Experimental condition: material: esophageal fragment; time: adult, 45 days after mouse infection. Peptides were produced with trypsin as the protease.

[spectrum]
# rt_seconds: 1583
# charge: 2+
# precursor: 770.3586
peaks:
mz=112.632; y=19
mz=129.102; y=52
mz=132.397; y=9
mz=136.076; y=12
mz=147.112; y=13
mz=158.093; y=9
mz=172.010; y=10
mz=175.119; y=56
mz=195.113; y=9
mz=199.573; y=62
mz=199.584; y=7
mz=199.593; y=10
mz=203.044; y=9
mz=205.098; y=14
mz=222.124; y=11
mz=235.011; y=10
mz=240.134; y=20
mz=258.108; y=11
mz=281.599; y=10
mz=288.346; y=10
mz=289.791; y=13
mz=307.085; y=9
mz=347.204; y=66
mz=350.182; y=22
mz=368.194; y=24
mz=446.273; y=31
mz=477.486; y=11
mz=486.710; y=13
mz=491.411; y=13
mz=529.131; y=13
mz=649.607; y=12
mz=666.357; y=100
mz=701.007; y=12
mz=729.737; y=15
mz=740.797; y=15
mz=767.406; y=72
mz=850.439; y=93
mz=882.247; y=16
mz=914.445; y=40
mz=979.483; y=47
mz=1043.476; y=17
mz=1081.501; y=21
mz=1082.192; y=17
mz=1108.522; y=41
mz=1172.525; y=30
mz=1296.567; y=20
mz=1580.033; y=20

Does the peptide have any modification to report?
Yes, the peptide is modified: cyclisation to pyroglutamate on the N-terminus and oxidation on M6.

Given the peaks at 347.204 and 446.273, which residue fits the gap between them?
A gap of 99.069 fits valine (V), residue mass 99.068.

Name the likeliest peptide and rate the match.
[Gln->pyro-Glu]-QKQEEM[Oxidation]TGYVATR (0.99)

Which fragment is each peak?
{"Y immonium": 136.076, "y1-NH3": 158.093, "y1": 175.119, "b2-H2O": 222.124, "b2": 240.134, "internal-QE": 258.108, "y3": 347.204, "b3-H2O": 350.182, "b3": 368.194, "y4": 446.273, "y6": 666.357, "y7": 767.406, "y8-CH4SO": 850.439, "y8": 914.445, "y9-CH4SO": 979.483, "y9": 1043.476, "y10-CH4SO": 1108.522, "y10": 1172.525}

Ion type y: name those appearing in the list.
y1, y3, y4, y6, y7, y8, y9 and y10.

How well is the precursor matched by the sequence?
Referenced to the computed m/z of 770.3590, the error is -0.6 ppm.

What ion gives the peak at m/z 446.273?
The identity of the m/z 446.273 peak is y4: the last 4 residues (VATR), charge 1+.